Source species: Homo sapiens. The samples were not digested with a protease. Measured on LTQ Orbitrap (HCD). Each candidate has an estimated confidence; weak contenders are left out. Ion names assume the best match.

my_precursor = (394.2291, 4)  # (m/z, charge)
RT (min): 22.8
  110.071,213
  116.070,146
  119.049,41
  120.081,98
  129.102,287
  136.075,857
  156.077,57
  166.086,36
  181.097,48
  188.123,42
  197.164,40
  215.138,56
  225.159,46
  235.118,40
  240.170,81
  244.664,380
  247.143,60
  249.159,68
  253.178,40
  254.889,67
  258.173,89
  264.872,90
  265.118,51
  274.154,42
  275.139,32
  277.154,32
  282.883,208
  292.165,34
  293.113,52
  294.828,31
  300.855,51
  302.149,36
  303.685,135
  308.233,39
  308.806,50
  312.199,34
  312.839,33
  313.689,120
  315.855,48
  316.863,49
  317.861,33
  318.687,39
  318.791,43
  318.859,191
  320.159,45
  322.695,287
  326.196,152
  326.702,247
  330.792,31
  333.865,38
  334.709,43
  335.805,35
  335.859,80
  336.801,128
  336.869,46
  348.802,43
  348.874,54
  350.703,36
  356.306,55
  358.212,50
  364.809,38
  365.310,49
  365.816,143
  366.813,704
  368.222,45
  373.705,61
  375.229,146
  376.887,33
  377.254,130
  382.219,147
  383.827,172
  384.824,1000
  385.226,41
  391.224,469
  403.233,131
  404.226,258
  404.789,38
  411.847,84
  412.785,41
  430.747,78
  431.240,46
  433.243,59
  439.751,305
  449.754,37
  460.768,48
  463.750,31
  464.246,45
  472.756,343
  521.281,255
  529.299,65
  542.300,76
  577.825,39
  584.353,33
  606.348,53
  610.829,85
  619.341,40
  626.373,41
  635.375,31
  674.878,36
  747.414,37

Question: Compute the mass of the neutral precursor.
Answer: 1572.887 Da = 4 × (m/z − 1.00728).

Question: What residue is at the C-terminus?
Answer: P = proline.

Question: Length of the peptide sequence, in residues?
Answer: The peptide has 12 residues.

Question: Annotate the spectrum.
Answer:
- imm. Y, 136.075
- y7^2, 439.751
- b2^2, 129.102
- b6-H2O^2, 404.226
- y8^2, 521.281
- imm. H, 110.071
- y1, 116.070
- y6^2, 375.229
- b3-NH3, 403.233
- b4-H2O^2, 258.173
- b2-NH3, 240.170
- y7-H2O^2, 430.747
- b7-H2O^2, 460.768
- y7-NH3^2, 431.240
- y2-H2O, 235.118
- y5-NH3, 619.341
- y5^2, 318.687
- y9^2, 577.825

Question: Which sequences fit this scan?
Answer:
  KKYLYEIARRHP - 99%

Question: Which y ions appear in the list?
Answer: y1, y5, y6, y7, y8 and y9.

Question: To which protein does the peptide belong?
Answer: Albumin (ALB, P02768), residues 160 to 171.

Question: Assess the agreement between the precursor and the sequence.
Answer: Calculation gives m/z 394.2295, hence an error of -1.0 ppm.

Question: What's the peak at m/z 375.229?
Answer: m/z 375.229 is assigned as y6^2, that is, the last 6 residues (IARRHP), charge 2+.